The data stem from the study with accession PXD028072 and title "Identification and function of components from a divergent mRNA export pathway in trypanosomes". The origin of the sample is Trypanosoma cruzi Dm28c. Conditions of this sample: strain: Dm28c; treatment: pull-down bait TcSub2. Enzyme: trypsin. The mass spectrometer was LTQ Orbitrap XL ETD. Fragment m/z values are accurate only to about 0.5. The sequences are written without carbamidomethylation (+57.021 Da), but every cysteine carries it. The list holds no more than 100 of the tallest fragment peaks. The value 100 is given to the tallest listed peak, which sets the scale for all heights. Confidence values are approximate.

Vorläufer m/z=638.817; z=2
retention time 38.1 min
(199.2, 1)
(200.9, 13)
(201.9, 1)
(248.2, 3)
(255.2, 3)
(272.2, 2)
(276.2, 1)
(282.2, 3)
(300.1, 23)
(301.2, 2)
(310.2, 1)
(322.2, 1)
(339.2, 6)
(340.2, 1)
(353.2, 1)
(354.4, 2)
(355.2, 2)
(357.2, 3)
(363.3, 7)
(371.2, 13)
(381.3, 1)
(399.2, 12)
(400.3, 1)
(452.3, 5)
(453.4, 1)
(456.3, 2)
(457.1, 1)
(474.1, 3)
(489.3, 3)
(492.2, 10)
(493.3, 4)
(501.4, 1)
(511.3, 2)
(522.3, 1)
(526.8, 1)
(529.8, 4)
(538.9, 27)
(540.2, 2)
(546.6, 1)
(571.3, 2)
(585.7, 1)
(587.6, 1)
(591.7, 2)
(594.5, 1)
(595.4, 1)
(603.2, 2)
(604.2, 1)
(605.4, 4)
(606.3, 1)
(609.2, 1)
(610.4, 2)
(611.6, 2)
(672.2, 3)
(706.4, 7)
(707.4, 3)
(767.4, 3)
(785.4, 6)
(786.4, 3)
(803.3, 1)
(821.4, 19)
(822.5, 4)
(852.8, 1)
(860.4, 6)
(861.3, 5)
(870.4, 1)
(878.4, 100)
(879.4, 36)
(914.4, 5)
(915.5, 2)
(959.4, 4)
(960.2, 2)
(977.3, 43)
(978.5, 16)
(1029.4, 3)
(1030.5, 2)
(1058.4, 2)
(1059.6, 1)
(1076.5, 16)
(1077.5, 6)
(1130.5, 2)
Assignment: AEVVGDTLEDTK
Est. probability: 99%
Other candidates: -
PTMs: none
Monoisotopic mass: 1275.6194 Da
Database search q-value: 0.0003
From protein: RRM domain-containing protein (TCDM_01339, V5B9F2)
Precursor neutral mass: 1275.619 Da
Order taken from the database: A1-E2, T11-K12
Marked peaks: b2 (200.9) | y2 (248.2) | a3 (272.2) | b3-H2O (282.2) | b3 (300.1) | y3 (363.3) | a4 (371.2) | b4 (399.2) | b4 13C (400.3) | b5 (456.3) | y9²⁺ (489.3) | y4 (492.2) | y4 13C (493.3) | y10²⁺ (538.9) | y5 (605.4) | y5 13C (606.3) | b7 (672.2) | y6 (706.4) | y6 13C (707.4) | b8-H2O (767.4) | b8 (785.4) | b8 13C (786.4) | y7 (821.4) | y7 13C (822.5) | y8-H2O (860.4) | y8 (878.4) | y8 13C (879.4) | b9 (914.4) | b9 13C (915.5) | y9-H2O (959.4) | y9 (977.3) | y9 13C (978.5) | b10 (1029.4) | b10 13C (1030.5) | y10 (1076.5) | y10 13C (1077.5)